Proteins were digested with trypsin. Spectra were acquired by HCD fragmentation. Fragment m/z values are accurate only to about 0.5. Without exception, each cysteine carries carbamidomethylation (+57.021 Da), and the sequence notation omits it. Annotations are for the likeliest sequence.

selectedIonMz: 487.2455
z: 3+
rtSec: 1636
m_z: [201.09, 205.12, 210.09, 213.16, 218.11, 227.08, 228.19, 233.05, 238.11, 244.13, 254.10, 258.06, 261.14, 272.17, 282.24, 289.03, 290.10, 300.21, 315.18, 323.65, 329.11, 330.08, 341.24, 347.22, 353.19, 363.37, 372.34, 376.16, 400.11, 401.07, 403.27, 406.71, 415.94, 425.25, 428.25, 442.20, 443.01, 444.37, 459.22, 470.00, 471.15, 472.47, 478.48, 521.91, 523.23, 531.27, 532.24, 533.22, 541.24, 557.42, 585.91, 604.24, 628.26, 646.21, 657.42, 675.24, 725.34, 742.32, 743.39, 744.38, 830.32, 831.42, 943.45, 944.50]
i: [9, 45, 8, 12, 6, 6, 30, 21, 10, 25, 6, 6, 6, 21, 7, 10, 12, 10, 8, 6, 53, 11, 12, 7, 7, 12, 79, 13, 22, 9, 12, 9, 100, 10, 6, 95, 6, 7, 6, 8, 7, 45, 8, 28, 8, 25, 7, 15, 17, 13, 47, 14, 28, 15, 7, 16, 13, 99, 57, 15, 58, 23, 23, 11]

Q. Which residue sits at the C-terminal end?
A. Arginine (R)

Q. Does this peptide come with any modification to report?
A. No reportable modification.

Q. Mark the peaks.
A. y2 +DR at 290.10, y3 +I at 403.27, y4 +K at 531.27, y5 +D at 646.21, y5²⁺ at 323.65, y6²⁺ +P at 372.34, y7 +S at 830.32, y7²⁺ at 415.94, y8 +I at 943.45, y8²⁺ at 472.47, y9²⁺ +V at 521.91, y10²⁺ +A at 557.42, y5-H2O at 628.26, y6-H2O at 725.34, b3-H2O at 329.11, b4-H2O at 400.11, y11²⁺ or b11²⁺ at 585.91, y4 isotope at 532.24, y7 isotope at 831.42, y8 isotope at 944.50

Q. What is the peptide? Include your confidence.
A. ECGAVISPDKIDR
How sure: 0.99
Could also be: nothing close

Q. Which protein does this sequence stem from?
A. UDP-N-acetylmuramoyl-tripeptide--D-alanyl-D-alanine ligase (murF, P96613), residues 375 to 387.

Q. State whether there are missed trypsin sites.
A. 1 missed, following K10.

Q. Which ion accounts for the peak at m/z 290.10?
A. That's y2 at m/z 290.10, in other words the last 2 residues (DR), charge 1+.

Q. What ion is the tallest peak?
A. The ion y7²⁺ accounts for m/z 415.94: the last 7 residues (SPDKIDR), charge 2+.